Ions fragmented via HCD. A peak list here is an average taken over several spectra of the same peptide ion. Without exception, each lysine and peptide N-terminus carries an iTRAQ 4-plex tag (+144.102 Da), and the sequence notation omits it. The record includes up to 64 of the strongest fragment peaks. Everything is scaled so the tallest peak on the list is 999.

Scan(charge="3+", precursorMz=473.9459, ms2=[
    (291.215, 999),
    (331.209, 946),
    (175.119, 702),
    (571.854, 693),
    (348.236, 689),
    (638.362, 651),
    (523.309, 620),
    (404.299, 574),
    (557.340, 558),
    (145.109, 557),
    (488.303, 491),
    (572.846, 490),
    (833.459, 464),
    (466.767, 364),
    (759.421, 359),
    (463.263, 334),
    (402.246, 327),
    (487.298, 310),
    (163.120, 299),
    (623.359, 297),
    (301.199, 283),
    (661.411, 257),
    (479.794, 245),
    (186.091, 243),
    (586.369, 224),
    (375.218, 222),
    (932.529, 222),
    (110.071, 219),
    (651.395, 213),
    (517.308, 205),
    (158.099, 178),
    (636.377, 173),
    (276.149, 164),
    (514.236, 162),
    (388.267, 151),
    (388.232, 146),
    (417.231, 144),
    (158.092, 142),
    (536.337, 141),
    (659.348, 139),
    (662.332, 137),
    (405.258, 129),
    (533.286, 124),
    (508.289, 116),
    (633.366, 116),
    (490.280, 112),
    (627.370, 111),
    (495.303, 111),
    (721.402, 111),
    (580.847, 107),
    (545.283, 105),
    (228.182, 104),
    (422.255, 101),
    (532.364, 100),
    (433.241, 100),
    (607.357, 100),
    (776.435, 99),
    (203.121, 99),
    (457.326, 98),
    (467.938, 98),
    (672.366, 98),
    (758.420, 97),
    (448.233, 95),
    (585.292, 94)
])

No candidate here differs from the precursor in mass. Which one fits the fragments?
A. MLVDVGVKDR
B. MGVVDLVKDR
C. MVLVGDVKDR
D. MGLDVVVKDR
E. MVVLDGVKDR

The peptide is MVLVGDVKDR (C).

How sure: firm, 99%
Peak annotations:
y4^2+ 331.209
y1 175.119
y8^2+ 523.309
whole tag 145.109
b3 488.303
y9^2+ 572.846
y6 833.459
y7^2+ 466.767
b6 759.421
int(DVK) 487.298
b9^2+ 623.359
y4 661.411
b2 375.218
y7 932.529
b1 276.149
y6^2+ 417.231
y1-NH3 158.092
y5 776.435
p-H2O^3+ 467.938
y5-H2O 758.420